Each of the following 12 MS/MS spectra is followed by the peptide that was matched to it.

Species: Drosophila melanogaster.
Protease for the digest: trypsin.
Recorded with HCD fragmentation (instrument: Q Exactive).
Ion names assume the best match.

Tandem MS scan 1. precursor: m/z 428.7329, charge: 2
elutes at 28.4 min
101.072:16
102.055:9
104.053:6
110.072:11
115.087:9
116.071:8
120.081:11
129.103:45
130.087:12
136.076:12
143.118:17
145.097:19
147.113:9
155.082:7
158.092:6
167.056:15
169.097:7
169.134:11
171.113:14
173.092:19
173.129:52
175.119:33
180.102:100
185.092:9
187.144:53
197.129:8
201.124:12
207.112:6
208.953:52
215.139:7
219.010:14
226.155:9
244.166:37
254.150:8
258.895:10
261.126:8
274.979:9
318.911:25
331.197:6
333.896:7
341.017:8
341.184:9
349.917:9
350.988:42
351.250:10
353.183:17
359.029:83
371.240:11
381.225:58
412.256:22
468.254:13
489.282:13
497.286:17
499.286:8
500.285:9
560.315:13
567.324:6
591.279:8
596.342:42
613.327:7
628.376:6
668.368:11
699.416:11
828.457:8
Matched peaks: 147.11 (y1 +K), 244.17 (y2 +P), 412.26 (y4 +PA), 499.29 (y5 +S), 596.34 (y6 +P), 261.13 (b2 +LM[+15.9949]), 129.10 (y1-H2O), 130.09 (y1-NH3), 226.16 (y2-H2O), 197.13 (b2-CH4SO), 104.05 (immonium M)
Candidates: {"LM[+15.9949]PSPAPK": "90%"}

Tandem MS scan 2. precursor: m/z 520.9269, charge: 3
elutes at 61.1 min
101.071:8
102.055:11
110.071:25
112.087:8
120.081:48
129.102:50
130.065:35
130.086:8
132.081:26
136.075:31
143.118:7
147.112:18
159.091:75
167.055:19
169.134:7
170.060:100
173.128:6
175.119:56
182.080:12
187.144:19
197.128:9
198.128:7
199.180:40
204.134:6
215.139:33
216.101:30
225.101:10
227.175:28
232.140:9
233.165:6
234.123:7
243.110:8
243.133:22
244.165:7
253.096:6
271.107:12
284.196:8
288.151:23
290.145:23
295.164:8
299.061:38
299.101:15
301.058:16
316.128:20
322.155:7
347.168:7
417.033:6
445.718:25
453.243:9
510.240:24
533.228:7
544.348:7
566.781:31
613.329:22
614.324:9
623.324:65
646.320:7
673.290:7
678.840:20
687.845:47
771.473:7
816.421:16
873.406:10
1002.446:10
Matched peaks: 175.12 (y1 +R), 290.15 (y2 +D), 288.15 (y4^2 +RE), 445.72 (y7^2 +SLD), 510.24 (y8^2 +E), 566.78 (y9^2 +I), 623.32 (y10^2 +L), 687.85 (y11^2 +E), 316.13 (b2 +WE), 673.29 (y5-NH3), 873.41 (y7-NH3), 1002.45 (y8-NH3), 614.32 (y10-H2O^2), 678.84 (y11-H2O^2), 102.06 (immonium E), 112.09 (immonium R-NH3), 159.09 (immonium W)
Candidates: {"WELIESLDREDR": "99%"}

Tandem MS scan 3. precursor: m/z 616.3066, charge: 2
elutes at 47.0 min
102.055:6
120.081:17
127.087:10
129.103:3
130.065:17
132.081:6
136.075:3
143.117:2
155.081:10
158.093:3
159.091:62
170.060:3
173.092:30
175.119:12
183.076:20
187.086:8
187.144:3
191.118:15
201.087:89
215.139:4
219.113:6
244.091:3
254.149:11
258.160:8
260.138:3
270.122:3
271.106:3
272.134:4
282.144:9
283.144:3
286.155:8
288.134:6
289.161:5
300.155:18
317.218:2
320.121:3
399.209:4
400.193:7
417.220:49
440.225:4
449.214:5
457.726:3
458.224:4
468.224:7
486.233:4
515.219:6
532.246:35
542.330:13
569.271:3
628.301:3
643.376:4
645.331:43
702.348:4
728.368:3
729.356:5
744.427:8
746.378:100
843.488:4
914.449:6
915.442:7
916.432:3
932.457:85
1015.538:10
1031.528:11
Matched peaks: 175.12 (y1 +R), 289.16 (y2 +N), 417.22 (y3 +Q), 532.25 (y4 +D), 645.33 (y5 +I), 746.38 (y6 +T), 932.46 (y7 +W), 1031.53 (y8 +V), 201.09 (b2 +EA), 300.16 (b3 +V), 486.23 (b4 +W), 158.09 (y1-NH3), 272.13 (y2-NH3), 399.21 (y3-H2O), 400.19 (y3-NH3), 515.22 (y4-NH3), 628.30 (y5-NH3), 728.37 (y6-H2O), 729.36 (y6-NH3), 914.45 (y7-H2O), 457.73 (y7-H2O^2), 458.22 (y7-NH3^2), 183.08 (b2-H2O), 282.14 (b3-H2O), 468.22 (b4-H2O), 569.27 (b5-H2O), 102.06 (a1), 173.09 (a2), 187.14 (int. TI-CO), 215.14 (int. TI), 244.09 (int. DQ), 258.16 (int. VW-CO), 260.14 (int. WT-CO), 270.12 (int. WT-H2O), 286.16 (int. VW), 288.13 (int. WT), 159.09 (immonium W)
Candidates: {"EAVWTIDQNR": "99%"}

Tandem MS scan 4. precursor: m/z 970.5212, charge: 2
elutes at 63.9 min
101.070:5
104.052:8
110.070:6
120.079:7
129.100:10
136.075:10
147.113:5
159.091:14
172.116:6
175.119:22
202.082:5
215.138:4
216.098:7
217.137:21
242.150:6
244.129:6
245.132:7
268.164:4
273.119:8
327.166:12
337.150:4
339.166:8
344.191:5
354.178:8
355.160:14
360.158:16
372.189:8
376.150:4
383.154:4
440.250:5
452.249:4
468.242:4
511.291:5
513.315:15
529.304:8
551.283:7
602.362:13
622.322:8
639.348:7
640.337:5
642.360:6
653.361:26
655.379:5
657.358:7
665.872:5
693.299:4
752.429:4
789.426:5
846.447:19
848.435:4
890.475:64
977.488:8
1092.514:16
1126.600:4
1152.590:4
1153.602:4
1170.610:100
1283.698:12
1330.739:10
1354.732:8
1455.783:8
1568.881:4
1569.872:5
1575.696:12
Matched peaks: 175.12 (y1 +R), 602.36 (y6), 1170.61 (y12), 1283.70 (y13 +I), 642.36 (y13^2), 1354.73 (y14 +A), 1455.78 (y15 +T), 1568.88 (y16 +L), 216.10 (b2 +QS), 273.12 (b3 +G), 372.19 (b4 +V), 657.36 (b7 +LTA), 1152.59 (y12-H2O), 1153.60 (y12-NH3), 354.18 (b4-H2O), 355.16 (b4-NH3), 468.24 (b5-NH3), 639.35 (b7-H2O), 640.34 (b7-NH3), 752.43 (b8-H2O), 101.07 (a1), 344.19 (a4), 244.13 (int. SGV), 1569.87 (y16+i)
Candidates: {"QSGVLTAIPTPGTDLAATAR": "90%"}

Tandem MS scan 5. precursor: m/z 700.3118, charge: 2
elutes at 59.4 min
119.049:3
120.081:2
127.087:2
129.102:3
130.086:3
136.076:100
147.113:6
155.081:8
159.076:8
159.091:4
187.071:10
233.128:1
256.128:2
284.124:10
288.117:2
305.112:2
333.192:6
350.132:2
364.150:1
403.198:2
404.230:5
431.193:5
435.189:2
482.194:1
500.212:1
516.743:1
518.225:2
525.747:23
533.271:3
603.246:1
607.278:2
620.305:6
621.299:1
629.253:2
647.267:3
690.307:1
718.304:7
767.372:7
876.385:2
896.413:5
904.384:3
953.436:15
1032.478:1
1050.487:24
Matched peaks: 147.11 (y1 +K), 333.19 (y2 +W), 404.23 (y3 +A), 533.27 (y4 +E), 620.31 (y5 +S), 767.37 (y6 +F), 896.41 (y7 +E), 953.44 (y8 +G), 1050.49 (y9 +P), 525.75 (y9^2), 607.28 (y10^2 +Y), 187.07 (b2 +DA), 350.13 (b3 +Y), 129.10 (y1-H2O), 130.09 (y1-NH3), 1032.48 (y9-H2O), 516.74 (y9-H2O^2), 159.08 (a2), 127.09 (int. PG-CO), 155.08 (int. PG), 284.12 (int. PGE), 288.12 (int. SEA), 364.15 (int. EFS), 431.19 (int. PGEF), 435.19 (int. FSEA), 518.23 (int. PGEFS), 647.27 (int. PGEFSE), 120.08 (immonium F), 136.08 (immonium Y), 159.09 (immonium W)
Candidates: {"DAYPGEFSEAWK": "99%"}

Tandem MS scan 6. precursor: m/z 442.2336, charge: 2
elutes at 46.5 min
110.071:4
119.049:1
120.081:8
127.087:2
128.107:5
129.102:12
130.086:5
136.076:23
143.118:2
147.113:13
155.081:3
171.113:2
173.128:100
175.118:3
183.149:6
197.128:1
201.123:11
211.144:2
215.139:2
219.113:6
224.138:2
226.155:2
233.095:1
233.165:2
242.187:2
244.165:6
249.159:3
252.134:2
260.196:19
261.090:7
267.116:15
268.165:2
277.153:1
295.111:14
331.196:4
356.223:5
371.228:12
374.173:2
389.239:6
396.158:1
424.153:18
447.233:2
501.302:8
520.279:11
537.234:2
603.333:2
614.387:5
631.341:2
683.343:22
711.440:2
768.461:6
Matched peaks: 147.11 (y1 +K), 260.20 (y2 +L), 389.24 (y3 +E), 520.28 (y4 +M), 683.34 (y5 +Y), 201.12 (b2 +SL), 129.10 (y1-H2O), 130.09 (y1-NH3), 242.19 (y2-H2O), 371.23 (y3-H2O), 173.13 (a2), 233.10 (int. ME-CO), 249.16 (int. LY-CO), 261.09 (int. ME), 267.12 (int. YM-CO), 277.15 (int. LY), 295.11 (int. YM), 374.17 (int. MEL), 424.15 (int. YME), 537.23 (int. LYME), 136.08 (immonium Y)
Candidates: {"SLYMELK": "99%"}

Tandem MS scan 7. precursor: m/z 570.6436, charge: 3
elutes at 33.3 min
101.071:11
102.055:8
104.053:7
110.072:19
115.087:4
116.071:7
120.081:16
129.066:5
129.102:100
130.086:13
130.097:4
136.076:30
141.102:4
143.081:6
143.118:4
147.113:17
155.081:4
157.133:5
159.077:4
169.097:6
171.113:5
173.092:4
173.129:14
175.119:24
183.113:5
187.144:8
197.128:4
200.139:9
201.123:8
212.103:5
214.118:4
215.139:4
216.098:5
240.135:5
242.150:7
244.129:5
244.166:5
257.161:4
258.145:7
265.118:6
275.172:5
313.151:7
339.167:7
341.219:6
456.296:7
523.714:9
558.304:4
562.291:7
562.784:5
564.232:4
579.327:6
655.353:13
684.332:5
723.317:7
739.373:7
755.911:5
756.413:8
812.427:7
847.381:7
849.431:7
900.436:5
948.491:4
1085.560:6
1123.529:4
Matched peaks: 147.11 (y1 +K), 275.17 (y2 +Q), 849.43 (y8), 948.49 (y9 +V), 1085.56 (y10 +H), 200.14 (b2 +AK), 129.10 (y1-H2O), 130.09 (y1-NH3), 257.16 (y2-H2O), 258.15 (y2-NH3), 183.11 (b2-NH3), 101.07 (immonium Q), 102.06 (immonium E), 110.07 (immonium H)
Candidates: {"AKPNTIHVSSSEAIQK": "90%"}

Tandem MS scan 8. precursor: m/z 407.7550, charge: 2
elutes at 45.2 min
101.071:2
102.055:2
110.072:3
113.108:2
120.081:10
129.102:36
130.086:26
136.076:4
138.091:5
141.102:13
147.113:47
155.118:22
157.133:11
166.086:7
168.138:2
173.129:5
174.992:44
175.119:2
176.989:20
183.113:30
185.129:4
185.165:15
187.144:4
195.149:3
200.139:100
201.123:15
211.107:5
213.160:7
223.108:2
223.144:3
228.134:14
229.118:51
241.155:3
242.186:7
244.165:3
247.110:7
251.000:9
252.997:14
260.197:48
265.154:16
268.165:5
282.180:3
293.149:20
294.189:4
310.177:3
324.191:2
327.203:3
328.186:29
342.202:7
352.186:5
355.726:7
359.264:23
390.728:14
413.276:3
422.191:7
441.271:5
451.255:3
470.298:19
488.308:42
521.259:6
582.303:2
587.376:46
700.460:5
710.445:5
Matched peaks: 147.11 (y1 +K), 260.20 (y2 +L), 359.26 (y3 +V), 488.31 (y4 +E), 587.38 (y5 +V), 294.19 (y5^2), 700.46 (y6 +L), 228.13 (b2 +NL), 327.20 (b3 +V), 129.10 (y1-H2O), 130.09 (y1-NH3), 242.19 (y2-H2O), 470.30 (y4-H2O), 211.11 (b2-NH3), 310.18 (b3-NH3), 200.14 (a2), 185.17 (int. LV-CO), 201.12 (int. VE-CO), 213.16 (int. LV), 229.12 (int. VE), 324.19 (int. LVE-H2O), 328.19 (int. VEV), 342.20 (int. LVE), 441.27 (int. LVEV), 102.06 (immonium E)
Candidates: {"NLVEVLK": "98%"}

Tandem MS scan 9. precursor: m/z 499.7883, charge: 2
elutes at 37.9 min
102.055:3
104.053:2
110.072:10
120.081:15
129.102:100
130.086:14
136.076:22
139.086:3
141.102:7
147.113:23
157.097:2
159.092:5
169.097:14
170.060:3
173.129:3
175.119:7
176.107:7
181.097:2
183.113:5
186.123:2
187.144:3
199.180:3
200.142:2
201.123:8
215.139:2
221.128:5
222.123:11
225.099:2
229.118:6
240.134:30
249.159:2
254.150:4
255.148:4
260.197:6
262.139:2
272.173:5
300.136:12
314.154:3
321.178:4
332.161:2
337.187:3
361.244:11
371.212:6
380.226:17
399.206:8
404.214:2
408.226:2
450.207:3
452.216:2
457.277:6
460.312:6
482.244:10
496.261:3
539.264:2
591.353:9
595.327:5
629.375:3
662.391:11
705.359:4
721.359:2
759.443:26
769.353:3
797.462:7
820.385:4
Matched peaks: 147.11 (y1 +K), 260.20 (y2 +I), 361.24 (y3 +T), 460.31 (y4 +V), 591.35 (y5 +M), 662.39 (y6 +A), 759.44 (y7 +P), 380.23 (y7^2), 240.13 (b2 +[-17.0265]-QK), 337.19 (b3 +P), 408.23 (b4 +A), 539.26 (b5 +M), 129.10 (y1-H2O), 130.09 (y1-NH3), 222.12 (b2-H2O), 300.14 (int. PAM), 314.15 (int. MVT-H2O), 332.16 (int. MVT), 399.21 (int. PAMV), 104.05 (immonium M)
Candidates: {"[-17.0265]-QKPAMVTIK": "99%"}

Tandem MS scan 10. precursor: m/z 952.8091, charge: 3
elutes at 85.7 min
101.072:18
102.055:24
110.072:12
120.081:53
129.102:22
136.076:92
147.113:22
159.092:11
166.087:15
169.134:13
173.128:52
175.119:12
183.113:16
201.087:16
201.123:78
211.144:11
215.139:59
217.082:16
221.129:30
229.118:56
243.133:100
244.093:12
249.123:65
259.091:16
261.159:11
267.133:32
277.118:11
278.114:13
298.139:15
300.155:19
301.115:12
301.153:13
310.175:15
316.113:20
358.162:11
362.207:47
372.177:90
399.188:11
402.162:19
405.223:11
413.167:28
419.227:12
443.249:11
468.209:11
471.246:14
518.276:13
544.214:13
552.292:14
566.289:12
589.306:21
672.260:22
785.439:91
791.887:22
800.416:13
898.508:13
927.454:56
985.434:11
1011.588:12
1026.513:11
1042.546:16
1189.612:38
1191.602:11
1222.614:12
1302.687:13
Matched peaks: 147.11 (y1 +K), 518.28 (y4 +HFS), 589.31 (y5 +A), 785.44 (y7 +PV), 898.51 (y8 +I), 1011.59 (y9 +L), 243.13 (b2 +IE), 372.18 (b3 +E), 471.25 (b4 +V), 129.10 (y1-H2O), 215.14 (a2), 443.25 (a4), 298.14 (int. PAE), 316.11 (int. AED), 358.16 (int. EEV), 405.22 (int. PVAH), 413.17 (int. PAED), 552.29 (int. PVAHF), 101.07 (immonium Q), 102.06 (immonium E), 110.07 (immonium H), 120.08 (immonium F)
Candidates: {"IEEVPAEDMQLAENEFLIPVAHFSK": "90%"}

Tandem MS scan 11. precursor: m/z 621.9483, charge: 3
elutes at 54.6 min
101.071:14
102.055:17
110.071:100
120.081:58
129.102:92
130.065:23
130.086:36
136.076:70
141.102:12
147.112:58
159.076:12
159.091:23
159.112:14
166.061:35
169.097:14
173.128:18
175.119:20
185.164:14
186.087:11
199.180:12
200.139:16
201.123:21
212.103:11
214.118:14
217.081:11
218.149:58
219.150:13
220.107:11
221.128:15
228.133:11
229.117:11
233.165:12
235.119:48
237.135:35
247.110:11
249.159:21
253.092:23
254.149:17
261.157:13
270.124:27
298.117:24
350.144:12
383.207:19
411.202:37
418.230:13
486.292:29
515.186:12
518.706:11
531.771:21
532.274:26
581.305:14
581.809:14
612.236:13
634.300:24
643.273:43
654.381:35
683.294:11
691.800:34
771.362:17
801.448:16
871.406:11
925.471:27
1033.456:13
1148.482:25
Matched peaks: 147.11 (y1 +K), 218.15 (y2 +A), 418.23 (y4 +AE), 634.30 (y6 +SE), 771.36 (y7 +H), 1033.46 (y9 +FD), 1148.48 (y10 +D), 643.27 (y11^2 +H), 691.80 (y12^2 +P), 298.12 (b2 +[-17.0265]-QW), 411.20 (b3 +I), 129.10 (y1-H2O), 130.09 (y1-NH3), 200.14 (y2-H2O), 201.12 (y2-NH3), 683.29 (y12-NH3^2), 270.12 (a2), 383.21 (a3), 141.10 (int. AP-CO), 169.10 (int. AP), 217.08 (int. SE), 235.12 (int. PH), 253.09 (int. HD), 350.14 (int. PHD), 515.19 (int. HDFD), 612.24 (int. PHDFD), 101.07 (immonium Q), 102.06 (immonium E), 110.07 (immonium H), 120.08 (immonium F), 159.09 (immonium W)
Candidates: {"[-17.0265]-QWIAPHDFDHSEAEAK": "99%"}

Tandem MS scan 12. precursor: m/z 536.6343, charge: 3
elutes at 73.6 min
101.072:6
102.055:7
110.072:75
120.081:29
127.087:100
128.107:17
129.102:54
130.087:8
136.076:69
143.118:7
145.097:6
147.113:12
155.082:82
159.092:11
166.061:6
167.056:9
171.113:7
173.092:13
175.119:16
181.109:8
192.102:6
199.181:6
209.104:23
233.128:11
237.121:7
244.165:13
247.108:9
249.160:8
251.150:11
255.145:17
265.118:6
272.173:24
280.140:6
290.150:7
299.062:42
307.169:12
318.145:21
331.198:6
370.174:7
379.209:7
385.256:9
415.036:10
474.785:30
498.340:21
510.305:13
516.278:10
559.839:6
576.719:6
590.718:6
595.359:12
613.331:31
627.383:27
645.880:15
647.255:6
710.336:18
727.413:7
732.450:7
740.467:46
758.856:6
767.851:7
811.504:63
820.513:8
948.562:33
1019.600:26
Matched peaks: 175.12 (y1 +R), 272.17 (y2 +P), 385.26 (y3 +I), 498.34 (y4 +I), 627.38 (y5 +E), 740.47 (y6 +L), 811.50 (y7 +A), 948.56 (y8 +H), 474.79 (y8^2), 1019.60 (y9 +A), 510.31 (y9^2), 559.84 (y10^2 +V), 595.36 (y11^2 +A), 645.88 (y12^2 +T), 727.41 (y13^2 +Y), 155.08 (b2 +GP), 318.15 (b3 +Y), 255.15 (y2-NH3), 127.09 (a2), 290.15 (a3), 143.12 (int. AV-CO), 145.10 (int. TA-CO), 171.11 (int. AV), 173.09 (int. TA), 181.11 (int. AH-CO), 209.10 (int. AH), 237.12 (int. YT-CO), 247.11 (int. YT-H2O), 265.12 (int. YT), 280.14 (int. AHA), 379.21 (int. AVAH), 102.06 (immonium E), 110.07 (immonium H), 136.08 (immonium Y)
Candidates: {"GPYTAVAHALEIIPR": "99%"}